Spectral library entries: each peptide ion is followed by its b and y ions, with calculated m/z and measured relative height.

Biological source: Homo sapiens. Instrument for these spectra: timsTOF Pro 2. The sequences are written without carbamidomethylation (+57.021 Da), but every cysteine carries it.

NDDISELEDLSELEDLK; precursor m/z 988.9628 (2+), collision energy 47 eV
1303.663	364 = y11
1190.579	609 = y10
1061.536	444 = y9
1031.416	311 = b9
946.509	662 = y8
833.425	490 = y7
746.393	271 = y6
617.350	1000 = y5
545.220	940 = b5
458.188	543 = b4
375.224	497 = y3
345.104	868 = b3
230.077	232 = b2

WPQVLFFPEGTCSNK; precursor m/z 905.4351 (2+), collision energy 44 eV
1302.652	169 = b11
1186.520	331 = y10
1039.451	483 = y9
918.487	360 = b7
892.383	646 = y8
771.419	285 = b6
666.288	1000 = y6
624.350	808 = b5
609.266	483 = y5
511.266	646 = b4
508.218	64 = y4
412.198	750 = b3
348.188	890 = y3

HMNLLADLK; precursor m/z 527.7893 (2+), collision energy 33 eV
917.512	1000 = y8
795.382	600 = b7
786.472	339 = y7
680.355	594 = b6
609.318	582 = b5
559.345	594 = y5
496.234	461 = b4
383.150	594 = b3

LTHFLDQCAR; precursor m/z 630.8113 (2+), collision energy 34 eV
1046.484	143 = y8
909.425	1000 = y7
762.356	895 = y6
727.377	204 = b6
649.272	347 = y5
534.245	468 = y4
499.266	322 = b4
406.187	306 = y3
352.198	248 = b3

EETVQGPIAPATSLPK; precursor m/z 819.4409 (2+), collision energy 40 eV
1179.673	612 = y12
1051.615	776 = y11
994.593	395 = y10
897.540	625 = y9
784.456	862 = y8
741.341	585 = b7
713.419	1000 = y7
644.289	493 = b6
616.366	842 = y6
545.329	619 = y5
459.209	243 = b4
444.282	697 = y4
360.140	158 = b3

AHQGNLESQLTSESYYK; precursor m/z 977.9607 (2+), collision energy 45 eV
1205.568	384 = y10
1078.528	377 = b10
990.478	509 = y8
877.394	233 = y7
837.385	201 = b8
776.346	151 = y6
750.353	799 = b7
689.314	1000 = y5
621.310	245 = b6
560.271	516 = y4
473.239	598 = y3
394.183	623 = b4
337.162	572 = b3
310.176	679 = y2

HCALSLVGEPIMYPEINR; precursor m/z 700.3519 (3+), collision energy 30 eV
1177.603	346 = b11
1132.582	221 = y9
1035.529	316 = y8
967.467	475 = b9
922.445	456 = y7
838.424	278 = b8
791.405	380 = y6
781.403	319 = b7
682.334	266 = b6
628.341	87 = y5
589.305	163 = b11++
569.250	266 = b5
566.795	1000 = y9++
419.716	471 = b8++
396.206	441 = y6++

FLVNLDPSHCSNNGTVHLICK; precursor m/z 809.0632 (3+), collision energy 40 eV
1083.015	849 = y19++
1033.481	614 = y18++
976.459	614 = y17++
927.508	644 = y8
919.917	1000 = y16++
870.487	220 = y7
862.404	742 = y15++
778.352	167 = b14++
701.832	992 = y12++
670.370	568 = y5
533.312	758 = y4
307.143	871 = y2
261.160	947 = b2

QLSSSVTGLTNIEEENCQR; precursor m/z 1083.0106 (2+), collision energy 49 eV
1662.775	93 = y14
1588.770	68 = b15
1563.707	271 = y13
1462.659	352 = y12
1459.728	134 = b14
1405.638	285 = y11
1330.685	131 = b13
1292.554	341 = y10
1201.642	217 = b12
1191.506	419 = y9
1088.558	119 = b11
1077.463	150 = y8
974.515	103 = b10
964.379	1000 = y7
873.468	612 = b9
835.336	742 = y6
760.384	349 = b8
706.294	419 = y5
703.362	388 = b7
602.314	494 = b6
577.251	422 = y4
503.246	183 = b5
463.208	506 = y3
416.214	227 = b4
329.182	142 = b3
303.178	169 = y2
242.150	203 = b2

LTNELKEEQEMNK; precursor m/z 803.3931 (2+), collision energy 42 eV
1391.647	803 = y11
1214.590	102 = b10
1148.562	276 = y9
1085.547	851 = b9
1035.478	677 = y8
957.489	1000 = b8
907.383	669 = y7
828.446	512 = b7
778.340	260 = y6
649.297	622 = y5
521.239	764 = y4
458.225	472 = b4
261.156	960 = y2

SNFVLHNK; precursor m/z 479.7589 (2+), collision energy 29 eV
757.436	69 = y6
610.367	946 = y5
511.299	562 = y4
448.219	777 = b4
398.215	1000 = y3
349.151	946 = b3
261.156	685 = y2

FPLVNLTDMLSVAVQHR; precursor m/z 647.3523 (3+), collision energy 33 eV
1155.594	201 = y10
1031.523	406 = b9
909.526	573 = y8
900.483	322 = b8
883.469	469 = b16++
848.464	1000 = y15++
796.442	226 = y7
791.922	875 = y14++
742.388	410 = y13++
709.410	469 = y6
685.366	523 = y12++
684.408	427 = b6
610.342	310 = y5
571.324	264 = b5
539.305	791 = y4
457.281	431 = b4
440.236	540 = y3
398.725	268 = y7++
312.178	372 = y2